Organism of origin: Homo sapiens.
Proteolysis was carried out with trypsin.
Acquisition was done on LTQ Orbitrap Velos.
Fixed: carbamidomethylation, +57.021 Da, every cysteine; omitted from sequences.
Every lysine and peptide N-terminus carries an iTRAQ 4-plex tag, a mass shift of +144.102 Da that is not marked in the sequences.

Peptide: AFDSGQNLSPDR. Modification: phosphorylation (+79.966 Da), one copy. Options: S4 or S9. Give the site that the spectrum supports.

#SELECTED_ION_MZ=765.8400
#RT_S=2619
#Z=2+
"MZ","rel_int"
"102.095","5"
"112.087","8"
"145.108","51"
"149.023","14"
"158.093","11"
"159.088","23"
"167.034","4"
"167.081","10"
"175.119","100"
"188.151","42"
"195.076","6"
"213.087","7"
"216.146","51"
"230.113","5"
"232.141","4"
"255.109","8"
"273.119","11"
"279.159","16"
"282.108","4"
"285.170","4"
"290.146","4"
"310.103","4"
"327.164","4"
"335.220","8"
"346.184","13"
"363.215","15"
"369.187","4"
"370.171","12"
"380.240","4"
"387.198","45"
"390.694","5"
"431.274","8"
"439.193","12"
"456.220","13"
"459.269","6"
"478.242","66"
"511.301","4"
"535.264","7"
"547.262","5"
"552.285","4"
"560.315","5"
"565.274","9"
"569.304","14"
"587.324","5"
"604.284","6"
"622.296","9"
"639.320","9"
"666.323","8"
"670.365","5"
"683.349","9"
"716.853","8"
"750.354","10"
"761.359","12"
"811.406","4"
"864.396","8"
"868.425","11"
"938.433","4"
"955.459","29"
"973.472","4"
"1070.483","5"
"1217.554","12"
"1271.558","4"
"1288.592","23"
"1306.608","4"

The residue carrying it is S9: AFDSGQNLS[Phospho]PDR. The ions b4+ at 565.274, b5+ at 622.296 and b6+ at 750.354 fit S9 and not S4.

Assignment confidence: 0.99
Explained peaks:
- 175.119: y1+
- 478.242: b3+
- 216.146: b1+
- 145.108: tag ion
- 387.198: y3+
- 188.151: a1+
- 955.459: y9-H3PO4+
- 363.215: b2+
- 569.304: y5-H3PO4+
- 456.220: y4-H3PO4+
- 370.171: y3-NH3+
- 1217.554: y11-H3PO4+
- 158.093: y1-NH3+
- 273.119: y2-NH3+
- 868.425: y8-H3PO4+
- 750.354: b6+
- 565.274: b4+
- 683.349: y6-H3PO4+
- 622.296: b5+
- 112.087: imm. R-NH3
- 335.220: a2+
- 716.853: parent-H3PO4++
- 864.396: b7+
- 213.087: PD internal
- 604.284: b5-H2O+
- 547.262: b4-H2O+
- 1070.483: y10-H3PO4+
- 290.146: y2+
- 811.406: y7-H3PO4+
- 369.187: y3-H2O+